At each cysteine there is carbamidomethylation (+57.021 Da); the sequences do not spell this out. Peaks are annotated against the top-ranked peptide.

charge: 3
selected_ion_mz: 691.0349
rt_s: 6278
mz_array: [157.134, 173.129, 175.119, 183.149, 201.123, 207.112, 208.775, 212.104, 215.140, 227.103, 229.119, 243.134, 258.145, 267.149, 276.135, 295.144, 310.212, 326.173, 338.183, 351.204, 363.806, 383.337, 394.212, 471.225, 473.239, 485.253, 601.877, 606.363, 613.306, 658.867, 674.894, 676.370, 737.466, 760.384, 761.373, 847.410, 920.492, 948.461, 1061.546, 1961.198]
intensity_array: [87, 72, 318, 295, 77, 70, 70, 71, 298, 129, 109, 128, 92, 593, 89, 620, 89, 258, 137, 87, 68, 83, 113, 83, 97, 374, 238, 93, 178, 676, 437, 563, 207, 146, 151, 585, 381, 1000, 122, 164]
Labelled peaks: [(175.119, "y1"), (338.183, "y2"), (485.253, "y3"), (613.306, "y4"), (760.384, "y5"), (847.410, "y6"), (948.461, "y7"), (1061.546, "y8"), (737.466, "b8"), (606.363, "b7-H2O"), (258.145, "internal SVA")]
Ranked matches: {"VGPISVAIDASLTSFQFYR": 0.99}
Mods: none; Formula: C96H147N23O28; Calculated mass: 2070.0786 Da; Precursor error: +2.1 ppm; Matched intensity: 34%; Backbone bonds with an ion: 9 of 18; Residues whose order the peaks leave open: V1-I8, D9-S11

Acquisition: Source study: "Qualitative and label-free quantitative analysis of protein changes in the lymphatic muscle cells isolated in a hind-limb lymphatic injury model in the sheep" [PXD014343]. The sample was prepared from Ovis aries. Recorded for this sample: material: primary lymphatic muscle cells (cultured); medium: DMEM high glucose with 10% fetal bovine serum; pooling: cells pooled from three sheep by leg of origin. Proteins were subjected to digestion with trypsin. Measurements were performed with Q Exactive as the instrument.